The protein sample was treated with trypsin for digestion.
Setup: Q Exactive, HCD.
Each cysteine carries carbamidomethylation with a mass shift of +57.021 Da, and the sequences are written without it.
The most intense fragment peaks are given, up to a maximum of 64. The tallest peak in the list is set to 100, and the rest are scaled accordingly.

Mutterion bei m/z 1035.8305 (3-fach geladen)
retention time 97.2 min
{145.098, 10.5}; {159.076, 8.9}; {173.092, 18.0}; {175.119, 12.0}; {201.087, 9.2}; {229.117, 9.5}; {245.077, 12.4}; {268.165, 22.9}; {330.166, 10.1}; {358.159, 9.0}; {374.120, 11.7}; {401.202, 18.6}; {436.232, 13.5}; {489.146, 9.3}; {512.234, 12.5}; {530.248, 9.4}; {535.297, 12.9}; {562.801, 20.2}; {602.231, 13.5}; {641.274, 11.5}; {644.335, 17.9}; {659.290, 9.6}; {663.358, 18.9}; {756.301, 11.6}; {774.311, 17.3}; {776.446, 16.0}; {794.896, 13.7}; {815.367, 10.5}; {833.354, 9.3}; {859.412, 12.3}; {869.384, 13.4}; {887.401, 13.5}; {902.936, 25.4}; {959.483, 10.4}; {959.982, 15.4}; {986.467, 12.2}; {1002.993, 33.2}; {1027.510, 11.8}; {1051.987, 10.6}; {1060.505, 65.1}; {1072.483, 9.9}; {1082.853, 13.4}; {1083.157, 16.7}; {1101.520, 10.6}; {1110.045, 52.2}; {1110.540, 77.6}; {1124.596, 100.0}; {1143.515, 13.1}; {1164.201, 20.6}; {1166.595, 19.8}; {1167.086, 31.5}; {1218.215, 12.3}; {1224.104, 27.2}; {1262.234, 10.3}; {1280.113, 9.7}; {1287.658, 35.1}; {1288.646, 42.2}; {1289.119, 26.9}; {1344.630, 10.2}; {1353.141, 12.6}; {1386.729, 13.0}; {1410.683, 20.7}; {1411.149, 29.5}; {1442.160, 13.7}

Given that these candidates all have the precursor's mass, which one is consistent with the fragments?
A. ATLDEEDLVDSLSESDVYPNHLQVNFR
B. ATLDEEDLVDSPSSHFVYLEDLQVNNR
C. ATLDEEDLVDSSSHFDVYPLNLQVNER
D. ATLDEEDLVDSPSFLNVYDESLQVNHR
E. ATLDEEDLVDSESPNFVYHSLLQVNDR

Answer: A

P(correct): 0.99
Fragment matches: 175.119 -> y1 | 436.232 -> y3 | 535.297 -> y4 | 663.358 -> y5 | 776.446 -> y6 | 1124.596 -> y9 | 562.801 -> y9++ | 1287.658 -> y10 | 644.335 -> y10++ | 1386.729 -> y11 | 794.896 -> y13++ | 859.412 -> y14++ | 902.936 -> y15++ | 959.483 -> y16++ | 1002.993 -> y17++ | 1060.505 -> y18++ | 1110.045 -> y19++ | 1166.595 -> y20++ | 1224.104 -> y21++ | 1353.141 -> y23++ | 173.092 -> b2 | 401.202 -> b4 | 530.248 -> b5 | 659.290 -> b6 | 774.311 -> b7 | 887.401 -> b8 | 986.467 -> b9 | 1051.987 -> y18-NH3++ | 1101.520 -> y19-NH3++ | 1280.113 -> y22-NH3++ | 1344.630 -> y23-NH3++ | 268.165 -> b3-H2O | 512.234 -> b5-H2O | 641.274 -> b6-H2O | 756.301 -> b7-H2O | 869.384 -> b8-H2O | 145.098 -> a2 | 229.117 -> internal LD | 245.077 -> internal DE | 330.166 -> internal TLD | 358.159 -> internal LDE | 374.120 -> internal DEE | 489.146 -> internal DEED | 959.982 -> y16++ isotope | 1110.540 -> y19++ isotope